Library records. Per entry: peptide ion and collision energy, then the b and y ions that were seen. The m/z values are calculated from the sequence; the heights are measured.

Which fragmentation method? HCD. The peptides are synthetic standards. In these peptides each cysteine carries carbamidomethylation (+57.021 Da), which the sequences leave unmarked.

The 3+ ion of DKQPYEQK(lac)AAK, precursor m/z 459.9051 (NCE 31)
'145.097': 0.04 y3++
'147.113': 1.00 y1+
'218.150': 0.39 y2+
'244.129': 0.78 b2+
'245.155': 0.13 y4++
'289.187': 0.53 y3+
'309.184': 0.10 y5++
'372.188': 0.58 b3+
'381.177': 0.19 b6++
'445.206': 0.03 b7++
'469.241': 0.56 b4+
'489.303': 0.57 y4+
'503.764': 0.22 y8++
'545.264': 0.13 b8++
'567.793': 0.02 y9++
'617.362': 0.48 y5+
'632.304': 0.22 b5+
'746.404': 0.88 y6+
'761.346': 0.11 b6+
'889.405': 0.06 b7+
'909.468': 0.05 y7+
'1006.520': 0.03 y8+

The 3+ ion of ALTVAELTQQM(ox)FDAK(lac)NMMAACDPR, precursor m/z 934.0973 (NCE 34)
'175.119': 0.07 y1+
'185.128': 0.12 b2+
'272.172': 1.00 y2+
'286.176': 0.15 b3+
'1207.547': 0.01 b21++
'1265.544': 0.17 y10+
'1464.704': 0.01 b13+

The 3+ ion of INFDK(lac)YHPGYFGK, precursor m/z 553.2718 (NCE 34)
'147.113': 0.12 y1+
'176.105': 0.01 y3++
'204.134': 0.26 y2+
'228.134': 0.29 b2+
'334.674': 0.03 y6++
'351.203': 0.22 y3+
'375.203': 0.02 b3+
'403.203': 0.02 y7++
'427.208': 0.01 b6++
'484.735': 0.02 y8++
'490.230': 0.01 b4+
'514.266': 0.06 y4+
'571.287': 0.13 y5+
'584.793': 0.16 y9++
'642.306': 0.14 y10++
'668.340': 1.00 y6+
'715.841': 0.16 y11++
'756.351': 0.01 b12++
'772.862': 0.07 y12++
'805.399': 0.23 y7+
'968.462': 0.21 y8+
'1168.579': 0.09 y9+
'1283.605': 0.14 y10+
'1430.674': 0.01 y11+

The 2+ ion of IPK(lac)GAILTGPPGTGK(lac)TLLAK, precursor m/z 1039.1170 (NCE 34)
'147.113': 0.15 y1+
'211.144': 0.15 b2+
'218.150': 0.21 y2+
'331.234': 0.15 y3+
'411.260': 0.50 b3+
'444.318': 0.12 y4+
'468.282': 0.17 b4+
'539.319': 1.00 b5+
'545.366': 0.17 y5+
'652.403': 0.61 b6+
'745.482': 0.05 y6+
'765.487': 0.16 b7+
'802.503': 0.11 y7+
'866.535': 0.05 b8+
'903.551': 0.05 y8+
'923.556': 0.12 b9+
'960.572': 0.08 y9+
'982.575': 0.08 y19++
'1057.625': 0.21 y10+
'1154.678': 0.73 y11+
'1211.699': 0.60 y12+
'1312.747': 0.37 y13+
'1425.831': 0.33 y14+
'1538.915': 0.08 y15+
'1609.952': 0.05 y16+
'1666.974': 0.11 y17+

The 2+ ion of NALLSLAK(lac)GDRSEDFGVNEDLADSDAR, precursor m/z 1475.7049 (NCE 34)
'175.119': 0.46 y1+
'246.156': 1.00 y2+
'448.215': 0.63 y4+
'747.363': 0.56 y7+
'1408.634': 0.39 y13+
'1542.776': 0.45 b14+

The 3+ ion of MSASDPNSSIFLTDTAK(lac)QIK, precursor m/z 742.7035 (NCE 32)
'147.113': 0.62 y1+
'219.080': 0.55 b2+
'260.197': 0.16 y2+
'290.117': 0.11 b3+
'377.149': 0.06 b4+
'380.732': 0.01 y6++
'388.255': 0.20 y3+
'488.769': 0.02 y8++
'492.176': 0.19 b5+
'545.311': 0.02 y9++
'588.372': 0.38 y4+
'659.409': 0.26 y5+
'675.387': 0.01 y11++
'703.272': 0.14 b7+
'760.456': 0.45 y6+
'790.304': 0.07 b8+
'875.483': 0.70 y7+
'877.336': 0.21 b9+
'976.531': 1.00 y8+
'983.957': 0.01 b18++
'990.420': 0.31 b10+
'1004.515': 0.02 y18++
'1040.499': 0.02 b19++
'1089.615': 0.36 y9+
'1137.488': 0.16 b11+
'1236.683': 0.32 y10+
'1250.572': 0.01 b12+
'1349.767': 0.03 y11+
'1351.620': 0.01 b13+

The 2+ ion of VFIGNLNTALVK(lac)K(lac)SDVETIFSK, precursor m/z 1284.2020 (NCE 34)
'147.113': 0.38 y1+
'234.145': 0.41 y2+
'247.144': 0.70 b2+
'381.213': 1.00 y3+
'494.297': 0.36 y4+
'595.345': 0.54 y5+
'644.377': 0.29 b6+
'724.388': 0.46 y6+
'938.483': 0.27 y8+
'1025.515': 0.35 y9+
'1225.631': 0.53 y10+
'1425.747': 0.40 y11+